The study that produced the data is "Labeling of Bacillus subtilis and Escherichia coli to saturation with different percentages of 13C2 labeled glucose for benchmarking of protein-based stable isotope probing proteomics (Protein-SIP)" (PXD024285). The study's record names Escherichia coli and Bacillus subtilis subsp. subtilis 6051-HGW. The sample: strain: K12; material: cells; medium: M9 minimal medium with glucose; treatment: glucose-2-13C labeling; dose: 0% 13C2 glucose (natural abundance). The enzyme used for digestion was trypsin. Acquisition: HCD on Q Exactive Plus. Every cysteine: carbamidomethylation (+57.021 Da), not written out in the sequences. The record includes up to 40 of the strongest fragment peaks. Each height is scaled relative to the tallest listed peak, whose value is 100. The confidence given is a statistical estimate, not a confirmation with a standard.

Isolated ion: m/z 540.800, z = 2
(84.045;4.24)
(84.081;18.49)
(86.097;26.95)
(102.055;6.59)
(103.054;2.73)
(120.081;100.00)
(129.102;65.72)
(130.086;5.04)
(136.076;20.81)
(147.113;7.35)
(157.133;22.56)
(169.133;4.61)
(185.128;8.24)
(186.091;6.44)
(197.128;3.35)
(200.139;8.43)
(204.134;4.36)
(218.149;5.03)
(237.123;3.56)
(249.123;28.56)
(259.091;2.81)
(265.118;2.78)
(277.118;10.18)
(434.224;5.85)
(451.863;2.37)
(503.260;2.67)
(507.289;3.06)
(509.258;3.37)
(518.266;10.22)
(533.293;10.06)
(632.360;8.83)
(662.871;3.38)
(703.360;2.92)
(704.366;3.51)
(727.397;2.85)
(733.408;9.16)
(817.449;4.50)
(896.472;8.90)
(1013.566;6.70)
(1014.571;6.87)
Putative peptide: ALYTVVTEGK
P(correct): 99%
Other possibilities: none found
PTMs: none; Theoretical neutral mass: 1079.5863 Da; Intensity explained: 50%; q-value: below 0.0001; Order not fixed by the main ion series: A1-L2, T7-E8
Ions assigned:
y1-H2O	129.10
imm. L/I	86.10
a2	157.13
imm. Y	136.08
imm. K-NH3	84.08
y5	533.29
y7	733.41
y8	896.47
y6	632.36
b2	185.13
y1	147.11
imm. E	102.06
y4	434.22
y1-NH3	130.09
y2	204.13
imm. E-H2O	84.05